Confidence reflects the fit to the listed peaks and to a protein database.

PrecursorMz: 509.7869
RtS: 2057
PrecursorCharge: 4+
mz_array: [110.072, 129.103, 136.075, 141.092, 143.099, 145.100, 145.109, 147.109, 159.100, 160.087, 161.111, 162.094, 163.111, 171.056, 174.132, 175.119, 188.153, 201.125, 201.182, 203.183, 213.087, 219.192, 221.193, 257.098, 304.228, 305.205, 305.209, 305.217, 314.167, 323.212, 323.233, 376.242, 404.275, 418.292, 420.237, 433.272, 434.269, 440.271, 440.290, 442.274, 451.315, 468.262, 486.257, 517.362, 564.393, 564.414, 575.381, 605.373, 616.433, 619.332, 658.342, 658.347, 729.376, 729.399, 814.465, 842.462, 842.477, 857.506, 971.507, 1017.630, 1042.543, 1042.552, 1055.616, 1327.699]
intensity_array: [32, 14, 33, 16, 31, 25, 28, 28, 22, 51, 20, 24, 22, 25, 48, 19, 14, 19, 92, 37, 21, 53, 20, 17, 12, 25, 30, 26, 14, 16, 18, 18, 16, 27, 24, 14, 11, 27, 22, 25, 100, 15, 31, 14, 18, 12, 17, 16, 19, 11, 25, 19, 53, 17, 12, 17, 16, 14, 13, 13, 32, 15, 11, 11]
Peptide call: (+304.21)-HSEALEALETSIK(+304.21)
Confidence: very high
Formula: C75[13C]14H150N22[15N]2O29 | Error: -11.1 ppm | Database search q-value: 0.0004 | Observed mass: 2035.118 Da | Residues the ladder does not order: S2-E3, L8-S11
Marked peaks: 110.072 (imm H) | 305.209 (intact tag) | 442.274 (b1) | 451.315 (y1) | 486.257 (b6 2+) | 564.393 (y2) | 658.347 (b3) | 729.376 (b4) | 814.465 (a5) | 842.462 (b5) | 971.507 (b6) | 1042.543 (b7)

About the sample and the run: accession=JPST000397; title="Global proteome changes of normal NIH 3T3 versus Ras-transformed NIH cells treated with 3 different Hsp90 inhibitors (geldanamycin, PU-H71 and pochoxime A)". The sample was prepared from Mus musculus. Recorded for this sample: material: cultured fibroblast cells; time: 24 h treatment; medium: DMEM with 10% fetal bovine serum; mixed in run: normal NIH-3T3 and Ras-transformed NIH-3T3 cells treated with vehicle (DMSO), geldanamycin, PU-H71 or pochoxime A. Digestion protease: trypsin. The mass spectrometer used for acquisition was TripleTOF 5600.